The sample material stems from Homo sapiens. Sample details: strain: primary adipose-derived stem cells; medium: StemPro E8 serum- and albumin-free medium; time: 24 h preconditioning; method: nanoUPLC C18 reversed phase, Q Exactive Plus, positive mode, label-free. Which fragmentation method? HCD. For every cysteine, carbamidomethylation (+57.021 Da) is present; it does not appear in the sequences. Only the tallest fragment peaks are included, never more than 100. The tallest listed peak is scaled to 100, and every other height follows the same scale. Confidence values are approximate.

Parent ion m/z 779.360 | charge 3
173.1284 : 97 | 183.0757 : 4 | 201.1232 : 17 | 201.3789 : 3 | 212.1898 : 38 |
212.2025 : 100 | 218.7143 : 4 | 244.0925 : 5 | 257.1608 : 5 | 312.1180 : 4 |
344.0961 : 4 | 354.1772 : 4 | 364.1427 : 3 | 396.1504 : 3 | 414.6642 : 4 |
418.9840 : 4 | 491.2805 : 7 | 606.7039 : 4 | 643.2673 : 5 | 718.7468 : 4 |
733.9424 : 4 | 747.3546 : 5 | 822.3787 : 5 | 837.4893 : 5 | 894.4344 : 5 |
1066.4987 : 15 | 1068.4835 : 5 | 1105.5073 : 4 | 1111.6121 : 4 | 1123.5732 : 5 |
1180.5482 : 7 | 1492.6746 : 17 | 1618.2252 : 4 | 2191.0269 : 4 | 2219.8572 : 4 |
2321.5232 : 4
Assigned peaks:
173.1284: a2
201.1232: b2
244.0925: internal DQ
354.1772: b5-H2O
491.2805: y4
822.3787: y7
1066.4987: y9
1180.5482: y10
1492.6746: y13
Rank 1: SIGGGIDQDPSQNPFSEDKTDK isolated at M+1
How sure: 85%
Chemical formula: C97H151N27O40
Bond coverage: 6 of 21
Species: Homo sapiens
Measured neutral mass: 2335.058 Da (M+1 peak)
Order not shown by the fragments: S1-I2, G3-D9, P10-Q12, P14-F15, S16-D18, K19-K22